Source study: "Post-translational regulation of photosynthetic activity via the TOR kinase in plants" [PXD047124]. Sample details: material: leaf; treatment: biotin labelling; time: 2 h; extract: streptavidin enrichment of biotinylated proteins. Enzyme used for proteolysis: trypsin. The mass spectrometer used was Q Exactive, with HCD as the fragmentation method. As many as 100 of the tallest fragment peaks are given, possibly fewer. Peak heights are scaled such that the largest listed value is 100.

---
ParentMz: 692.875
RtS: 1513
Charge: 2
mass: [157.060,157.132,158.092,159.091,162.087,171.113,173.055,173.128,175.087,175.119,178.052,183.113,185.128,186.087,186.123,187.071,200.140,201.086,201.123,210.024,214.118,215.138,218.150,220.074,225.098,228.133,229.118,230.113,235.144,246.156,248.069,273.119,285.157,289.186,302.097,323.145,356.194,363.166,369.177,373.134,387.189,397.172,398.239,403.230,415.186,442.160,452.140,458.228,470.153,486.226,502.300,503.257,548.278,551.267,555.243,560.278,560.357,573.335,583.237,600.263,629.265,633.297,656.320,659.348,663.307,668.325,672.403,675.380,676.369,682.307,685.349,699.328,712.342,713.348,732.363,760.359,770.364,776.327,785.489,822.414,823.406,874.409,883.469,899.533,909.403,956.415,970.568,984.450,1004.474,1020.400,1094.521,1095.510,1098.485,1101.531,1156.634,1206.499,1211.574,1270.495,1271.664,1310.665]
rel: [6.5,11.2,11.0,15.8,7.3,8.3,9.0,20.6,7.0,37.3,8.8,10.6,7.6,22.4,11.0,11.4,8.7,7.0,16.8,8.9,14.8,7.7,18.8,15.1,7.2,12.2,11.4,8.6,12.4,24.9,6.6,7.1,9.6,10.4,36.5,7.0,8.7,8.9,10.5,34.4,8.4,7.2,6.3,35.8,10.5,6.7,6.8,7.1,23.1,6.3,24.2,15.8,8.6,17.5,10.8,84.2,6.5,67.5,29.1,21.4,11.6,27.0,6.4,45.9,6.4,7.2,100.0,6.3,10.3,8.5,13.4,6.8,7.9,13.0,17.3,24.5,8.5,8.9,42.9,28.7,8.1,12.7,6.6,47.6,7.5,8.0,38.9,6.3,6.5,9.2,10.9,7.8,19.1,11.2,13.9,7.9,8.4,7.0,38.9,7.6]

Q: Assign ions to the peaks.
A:
- y2-H2O, 200.140
- a2, 201.123
- y2, 218.150
- b2, 229.118
- internal AVN, 285.157
- y3, 289.186
- internal N(deam)GE, 302.097
- internal AVNA, 356.194
- internal N(deam)GEA, 373.134
- a4, 387.189
- b4-H2O, 397.172
- internal ANIV, 398.239
- y4, 403.230
- b4, 415.186
- a5, 458.228
- b5, 486.226
- y5, 502.300
- y6, 573.335
- b6-NH3, 583.237
- b6, 600.263
- y7, 672.403
- a7, 685.349
- b7, 713.348
- y8, 785.489
- y9, 899.533
- y10, 970.568
- y12, 1156.634
- y13, 1271.664

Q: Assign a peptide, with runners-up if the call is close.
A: IN(deam)GEANIVAVNAAK [confident, 99%]

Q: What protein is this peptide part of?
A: Uncharacterized protein At1g32220, chloroplastic isoform X1 (LOC104217642, A0A1U7VIT2, Nicotiana sylvestris), residues 159 to 172.

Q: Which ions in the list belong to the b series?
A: b2, b4, b5, b6 and b7.